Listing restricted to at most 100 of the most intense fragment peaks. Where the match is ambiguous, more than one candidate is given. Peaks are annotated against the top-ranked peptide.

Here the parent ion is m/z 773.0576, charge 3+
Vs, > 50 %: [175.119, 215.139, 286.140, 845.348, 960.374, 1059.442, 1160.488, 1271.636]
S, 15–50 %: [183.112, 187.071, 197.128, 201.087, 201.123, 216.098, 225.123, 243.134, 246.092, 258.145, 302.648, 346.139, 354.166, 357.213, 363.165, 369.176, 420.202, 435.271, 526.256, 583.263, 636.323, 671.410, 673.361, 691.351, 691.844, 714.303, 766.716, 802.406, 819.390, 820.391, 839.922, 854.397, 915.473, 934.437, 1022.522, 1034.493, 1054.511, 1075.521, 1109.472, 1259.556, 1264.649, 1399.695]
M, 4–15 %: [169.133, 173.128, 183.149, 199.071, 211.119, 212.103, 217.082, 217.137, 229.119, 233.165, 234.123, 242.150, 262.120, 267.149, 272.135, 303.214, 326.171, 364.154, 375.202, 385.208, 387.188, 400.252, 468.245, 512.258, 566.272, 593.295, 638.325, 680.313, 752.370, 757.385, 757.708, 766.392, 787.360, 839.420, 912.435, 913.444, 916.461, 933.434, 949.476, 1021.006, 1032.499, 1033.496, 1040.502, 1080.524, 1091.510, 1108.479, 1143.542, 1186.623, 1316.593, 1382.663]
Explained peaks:
- y2 +RK, 303.214
- y6, 673.361
- y7 +E, 802.406
- y9 +C(cam)I, 1075.521
- y11 +PV, 1271.636
- y11^2+, 636.323
- y12 +Q, 1399.695
- b2 +EL, 243.134
- y12-NH3, 1382.663
- y12-H2O^2+, 691.351
- y12-NH3^2+, 691.844
- b2-H2O, 225.123
- b3-H2O, 354.166
- b5-H2O, 526.256
- b7-H2O, 787.360
- a2, 215.139
- internal TNF, 363.165
- internal NFI, 375.202
- internal IESG, 387.188
Candidate: ELEATNFIQPVC(cam)IESGPERK (confidence 0.90)
PTMs: carbamidomethylation on C12 | Formula: C100H161N27O34S | Mass error: +3.9 ppm | Matched intensity: 23% | Bonds covered: 7 of 19 | Protein: Expressed conserved protein (EmuJ_000104200, A0A087VYK5) | Position in protein: 207-226 | Observed mass: 2316.151 Da
Probable co-eluting peptide: VGEVTVDMMYGGMR [z=2] - y1 175.119, b3 286.140, b4 385.208, y4 420.202, y5 583.263, y6 714.303, y7 845.348, y8 960.374, y9 1059.442, y10 1160.488, y11 1259.556

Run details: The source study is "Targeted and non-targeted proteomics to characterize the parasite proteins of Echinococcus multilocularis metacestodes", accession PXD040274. The sample under study is from Echinococcus multilocularis. Proteins were subjected to digestion with trypsin. The spectra were recorded with HCD fragmentation.